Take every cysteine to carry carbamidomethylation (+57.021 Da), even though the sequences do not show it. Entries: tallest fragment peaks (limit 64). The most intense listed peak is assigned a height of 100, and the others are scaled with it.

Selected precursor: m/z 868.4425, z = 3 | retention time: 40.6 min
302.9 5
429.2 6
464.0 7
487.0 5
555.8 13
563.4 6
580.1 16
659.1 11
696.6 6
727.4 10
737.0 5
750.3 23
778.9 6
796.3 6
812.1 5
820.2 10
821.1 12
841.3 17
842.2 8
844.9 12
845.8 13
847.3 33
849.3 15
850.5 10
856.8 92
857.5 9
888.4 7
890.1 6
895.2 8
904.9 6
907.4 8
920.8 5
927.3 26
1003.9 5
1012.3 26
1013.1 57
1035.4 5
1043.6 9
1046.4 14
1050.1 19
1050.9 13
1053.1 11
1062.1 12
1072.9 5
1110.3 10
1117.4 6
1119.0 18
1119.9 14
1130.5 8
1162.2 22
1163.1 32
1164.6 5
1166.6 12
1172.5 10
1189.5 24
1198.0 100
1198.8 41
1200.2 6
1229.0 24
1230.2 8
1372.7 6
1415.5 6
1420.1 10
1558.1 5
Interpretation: AHASNVGIASNLESAAGFLM[+15.9949]EKEIK (0.99)
Modifications: oxidation on M20
Elemental formula: C112H183N31O38S
Backbone bonds with an ion: 12 of 24
Protein match: Phosphoglycerate kinase (pgk, A0A2T5IN96)
Residues: 157-181
Protein's organism: Trichococcus patagoniensis
Labelled peaks: b5-NH3+ = 464.0, y9++ = 555.8, b6+ = 580.1, b8+ = 750.3, b9+ = 821.1, y24+++ = 844.9, b18++ = 849.3, y7-H2O+ = 888.4, y17++ = 927.3, y19++ = 1012.3, y20++ = 1062.1, y9+ or y21-H2O++ = 1110.3, b12-H2O+ = 1117.4, y21++ = 1119.0, y22++ = 1162.2, b23++ = 1172.5, y23++ = 1198.0, b24++ = 1229.0

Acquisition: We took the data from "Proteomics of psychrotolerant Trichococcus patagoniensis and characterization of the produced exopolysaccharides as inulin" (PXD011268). The biological material was derived from Trichococcus patagoniensis. Experimental condition: strain: DSM 18806T; material: cells; treatment: growth at 0 °C; extract: French press lysate, in-gel tryptic digest; fraction: gel slice c. Cleavage enzyme: trypsin. How were the spectra acquired? On LTQ Orbitrap, using CID. MS2 resolution: low (0.5 m/z tolerance).